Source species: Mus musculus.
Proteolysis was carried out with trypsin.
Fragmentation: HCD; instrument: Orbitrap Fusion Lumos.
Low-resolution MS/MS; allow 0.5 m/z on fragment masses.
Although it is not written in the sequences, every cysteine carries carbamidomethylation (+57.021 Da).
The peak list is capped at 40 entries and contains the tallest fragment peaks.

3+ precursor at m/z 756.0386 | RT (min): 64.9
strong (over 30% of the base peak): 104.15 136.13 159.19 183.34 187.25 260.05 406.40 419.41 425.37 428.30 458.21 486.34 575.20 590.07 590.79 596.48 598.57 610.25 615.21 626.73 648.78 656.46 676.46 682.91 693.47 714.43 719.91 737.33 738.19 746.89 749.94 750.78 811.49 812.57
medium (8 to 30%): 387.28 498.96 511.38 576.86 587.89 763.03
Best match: DAMSAVVGDHNVVCPVAQLAGR
Reliability: 90%
Modifications: only the fixed ones; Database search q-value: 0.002; Protein match: Acetylcholinesterase (Ache, P21836); Observed mass: 2265.094 Da; Residues whose order the peaks leave open: D1-V6, V7-V13, A17-R22
Marked peaks: 104.15 (immonium M) | 159.19 (a2) | 387.28 (b4-H2O) | 575.20 (b6) | 615.21 (y6) | 648.78 (b13++) | 714.43 (y7) | 811.49 (y8) | 812.57 (y8 iso1)